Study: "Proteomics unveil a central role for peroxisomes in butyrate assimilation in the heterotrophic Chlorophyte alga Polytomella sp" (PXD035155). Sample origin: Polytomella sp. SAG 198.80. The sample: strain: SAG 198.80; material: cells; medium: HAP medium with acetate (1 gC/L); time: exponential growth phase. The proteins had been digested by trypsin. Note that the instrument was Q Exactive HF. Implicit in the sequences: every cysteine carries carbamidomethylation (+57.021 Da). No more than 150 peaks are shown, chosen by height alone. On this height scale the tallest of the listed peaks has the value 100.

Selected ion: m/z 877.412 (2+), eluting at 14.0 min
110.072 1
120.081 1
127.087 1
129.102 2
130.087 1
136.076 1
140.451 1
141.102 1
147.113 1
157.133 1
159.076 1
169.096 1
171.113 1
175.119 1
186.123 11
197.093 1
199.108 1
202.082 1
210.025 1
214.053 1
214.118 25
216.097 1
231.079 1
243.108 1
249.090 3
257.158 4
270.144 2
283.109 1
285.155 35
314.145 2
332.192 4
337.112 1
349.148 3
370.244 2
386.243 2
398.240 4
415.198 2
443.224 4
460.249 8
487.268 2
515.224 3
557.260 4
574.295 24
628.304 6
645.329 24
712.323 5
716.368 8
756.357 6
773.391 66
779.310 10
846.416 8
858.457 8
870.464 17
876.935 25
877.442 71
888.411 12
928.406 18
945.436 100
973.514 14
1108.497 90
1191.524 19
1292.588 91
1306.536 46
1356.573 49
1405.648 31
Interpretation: NVAITM(+15.99)YGDGAANQGQK
Match confidence: 99%
Molecular formula: C72H116N22O27S
Calculated monoisotopic mass: 1752.8101 Da
Protein: Pyruvate dehydrogenase E1 component subunit alpha (PPAR00522_LOCUS11481, A0A7S0UY10)
Protein positions: 192-208
Precursor neutral mass: 1752.809 Da
Order not shown by the fragments: N1-V2, T5-M6, G15-Q16
Ion assignments:
mz,ion
945.44,y10
1292.59,y13-CH4SO
1108.50,y11
773.39,y8
1356.57,y13
285.16,b3
214.12,b2
574.30,y5
645.33,y6
928.41,y10-NH3
888.41,y9
186.12,a2
716.37,y7
460.25,y4
628.30,b6-H2O
756.36,y8-NH3
443.22,y4-NH3
557.26,y5-NH3
332.19,y3
257.16,a3
398.24,b4
249.09,int TM(+15.99)
314.15,int ANQ
370.24,a4
129.10,y1-H2O
147.11,y1
197.09,b2-NH3
243.11,int NQ
171.11,int VA
136.08,imm Y
231.08,int TM(+15.99)-H2O
130.09,y1-NH3